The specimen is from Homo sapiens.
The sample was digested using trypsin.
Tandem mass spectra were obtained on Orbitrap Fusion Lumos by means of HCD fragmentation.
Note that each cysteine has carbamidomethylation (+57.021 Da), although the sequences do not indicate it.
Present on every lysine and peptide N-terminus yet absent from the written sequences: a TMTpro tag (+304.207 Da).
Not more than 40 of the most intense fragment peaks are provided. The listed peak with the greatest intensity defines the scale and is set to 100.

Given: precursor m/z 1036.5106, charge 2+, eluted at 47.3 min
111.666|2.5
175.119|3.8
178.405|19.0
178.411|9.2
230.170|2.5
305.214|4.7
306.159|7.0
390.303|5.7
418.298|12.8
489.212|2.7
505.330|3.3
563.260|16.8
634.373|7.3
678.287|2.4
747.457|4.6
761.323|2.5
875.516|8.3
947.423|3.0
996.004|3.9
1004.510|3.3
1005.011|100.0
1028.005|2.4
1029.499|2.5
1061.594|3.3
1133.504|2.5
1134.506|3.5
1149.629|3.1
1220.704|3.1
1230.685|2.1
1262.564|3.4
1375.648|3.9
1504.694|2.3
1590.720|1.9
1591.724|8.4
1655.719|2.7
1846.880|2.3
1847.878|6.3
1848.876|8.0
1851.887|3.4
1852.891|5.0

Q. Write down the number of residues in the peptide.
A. Peptide length = 14 residues.

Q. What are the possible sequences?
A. ISELQWSVM(+15.99)DQEMR (99%)

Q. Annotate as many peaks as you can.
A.
y4: 563.26
b1: 418.30
b5: 875.52
b3: 634.37
y2: 306.16
a1: 390.30
intact tag: 305.21
b4: 747.46
y1: 175.12
y9-CH4SO isotope: 1134.51
b6: 1061.59
precursor-CH4SO++: 1004.51
b2: 505.33
y8-CH4SO: 947.42
y9-CH4SO: 1133.50
y6-CH4SO: 761.32
y5: 678.29
precursor-NH3++: 1028.01
y13-CH4SO: 1590.72

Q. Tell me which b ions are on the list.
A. b1, b2, b3, b4, b5 and b6.

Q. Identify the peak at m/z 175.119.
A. m/z 175.119 corresponds to y1, i.e. the last residue (R), charge 1+.